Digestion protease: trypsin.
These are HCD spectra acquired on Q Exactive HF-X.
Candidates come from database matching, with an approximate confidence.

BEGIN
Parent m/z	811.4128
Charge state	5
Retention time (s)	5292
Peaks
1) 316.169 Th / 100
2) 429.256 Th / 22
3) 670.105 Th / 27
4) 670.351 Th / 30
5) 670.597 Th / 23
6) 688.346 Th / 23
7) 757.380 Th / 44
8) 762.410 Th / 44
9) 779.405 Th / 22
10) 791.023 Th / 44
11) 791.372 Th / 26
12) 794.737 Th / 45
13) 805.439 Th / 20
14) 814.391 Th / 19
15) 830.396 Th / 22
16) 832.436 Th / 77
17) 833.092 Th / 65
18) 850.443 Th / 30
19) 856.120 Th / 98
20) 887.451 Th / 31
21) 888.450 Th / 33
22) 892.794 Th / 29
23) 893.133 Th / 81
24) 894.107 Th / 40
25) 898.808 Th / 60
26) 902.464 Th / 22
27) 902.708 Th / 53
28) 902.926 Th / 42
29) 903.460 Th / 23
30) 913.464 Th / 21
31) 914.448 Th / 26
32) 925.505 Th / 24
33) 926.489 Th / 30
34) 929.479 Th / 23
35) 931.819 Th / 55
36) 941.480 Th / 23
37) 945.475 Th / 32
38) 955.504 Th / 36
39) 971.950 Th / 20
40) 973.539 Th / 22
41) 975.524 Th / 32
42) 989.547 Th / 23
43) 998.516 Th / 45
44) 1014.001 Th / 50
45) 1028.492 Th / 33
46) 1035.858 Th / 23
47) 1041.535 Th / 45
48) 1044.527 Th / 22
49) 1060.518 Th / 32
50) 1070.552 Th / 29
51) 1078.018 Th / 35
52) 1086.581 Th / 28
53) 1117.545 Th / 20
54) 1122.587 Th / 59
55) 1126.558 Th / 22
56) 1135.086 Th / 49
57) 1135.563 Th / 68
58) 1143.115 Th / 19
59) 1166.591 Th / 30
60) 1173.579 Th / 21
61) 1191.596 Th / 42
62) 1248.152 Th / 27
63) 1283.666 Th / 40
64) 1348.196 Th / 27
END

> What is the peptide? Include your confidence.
{"MALIQMGSVEEAVQALIELHNHDLGENHHLRVSFSK": "99%"}

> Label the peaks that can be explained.
762.410 y13^2+, 888.450 y15^2+ +HD, 945.475 y16^2+ +N, 1014.001 y17^2+ +H, 1070.552 y18^2+ +L, 1191.596 y20^2+ +IE, 794.737 y20^3+, 1248.152 y21^2+ +L, 832.436 y21^3+, 1283.666 y22^2+ +A, 856.120 y22^3+, 898.808 y23^3+ +Q, 931.819 y24^3+ +V, 955.504 y25^3+ +A, 998.516 y26^3+ +E, 1041.535 y27^3+ +E, 1122.587 y30^3+ +GSV, 316.169 b3 +MAL, 429.256 b4 +I, 688.346 b6 +QM, 1060.518 b10, 1126.558 y19-NH3^2+, 670.351 b6-H2O, 814.391 b8-H2O, 913.464 b9-H2O, 914.448 b9-NH3

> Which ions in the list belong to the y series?
y13, y15, y16, y17, y18, y20, y21, y22, y23, y24, y25, y26, y27 and y30.